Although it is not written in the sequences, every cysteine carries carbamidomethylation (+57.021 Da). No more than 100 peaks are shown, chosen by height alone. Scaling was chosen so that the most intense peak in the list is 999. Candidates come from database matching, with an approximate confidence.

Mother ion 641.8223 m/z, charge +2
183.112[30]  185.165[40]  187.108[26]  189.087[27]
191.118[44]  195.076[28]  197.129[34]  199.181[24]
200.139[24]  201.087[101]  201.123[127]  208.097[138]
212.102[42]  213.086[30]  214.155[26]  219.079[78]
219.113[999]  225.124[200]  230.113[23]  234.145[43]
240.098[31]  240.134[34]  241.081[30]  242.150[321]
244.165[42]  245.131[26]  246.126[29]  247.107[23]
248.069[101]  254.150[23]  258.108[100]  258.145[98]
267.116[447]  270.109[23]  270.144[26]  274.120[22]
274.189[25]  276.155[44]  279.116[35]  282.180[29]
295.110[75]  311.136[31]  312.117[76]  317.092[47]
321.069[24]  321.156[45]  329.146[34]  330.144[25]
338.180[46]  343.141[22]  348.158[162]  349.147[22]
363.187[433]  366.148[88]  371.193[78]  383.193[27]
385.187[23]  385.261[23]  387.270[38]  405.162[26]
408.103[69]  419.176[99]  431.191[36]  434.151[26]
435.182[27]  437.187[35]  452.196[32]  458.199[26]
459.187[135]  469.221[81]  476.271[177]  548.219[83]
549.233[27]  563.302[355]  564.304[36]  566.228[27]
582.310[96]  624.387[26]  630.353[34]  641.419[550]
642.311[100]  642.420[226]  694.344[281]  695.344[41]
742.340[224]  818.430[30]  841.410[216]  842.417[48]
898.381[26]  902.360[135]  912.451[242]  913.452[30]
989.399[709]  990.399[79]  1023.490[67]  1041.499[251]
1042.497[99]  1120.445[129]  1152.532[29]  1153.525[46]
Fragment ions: 363.187 y3; 563.302 y5; 242.150 b2; 694.344 y6; 1041.499 y9; 912.451 y8; 841.410 y7; 225.124 b2-NH3; 476.271 y4; 348.158 int. EAF; 1042.497 y9 13C; 258.145 y2-H2O; 366.148 int. FMS; 371.193 b3; 1023.490 y9-H2O; 842.417 y7 13C; 276.155 y2; 695.344 y6 13C; 564.304 y5 13C; 437.187 int. AFMS; 329.146 int. QEA; 311.136 int. QEA-H2O; 913.452 y8 13C; 1152.532 y10-NH3; 214.155 a2; 330.144 int. EAF-H2O
Proposed peptide: IQEAFMSISEK (confidence 99%)
Modified residues: none
Formula: C56H91N13O19S
Precursor error: +2.0 ppm
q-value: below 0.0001
Protein: Dynein heavy chain (LMXM_23_1310, E9AWF1)
Likely co-fragmented peptide: YMSCCLMYR, 2+, precursor 642.26. Ions: 295.110 b2; 338.180 y2; 469.221 y3; 582.310 y4; 742.340 y5; 989.399 y7; 1120.445 y8

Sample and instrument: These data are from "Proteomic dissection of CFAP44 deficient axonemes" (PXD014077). The sample was taken from Leishmania mexicana MHOM/GT/2001/U1103. The study asks how loss of the axonemal protein CFAP44 changes the protein composition of the Leishmania mexicana flagellar axoneme. Flagellar skeletons were purified from CFAP44 knockout promastigotes and the parental Cas9 T7 line and compared by label-free quantitative proteomics. Recorded for this sample: strain: MHOM/GT/2001/U1103 Cas9 T7; material: flagellar skeletons (axonemes) of promastigotes; genotype: parental (Cas9 T7); extract: detergent- and salt-insoluble flagellar skeleton fraction. Proteolytic enzyme: trypsin. The instrument was Q Exactive, and the fragmentation method was HCD.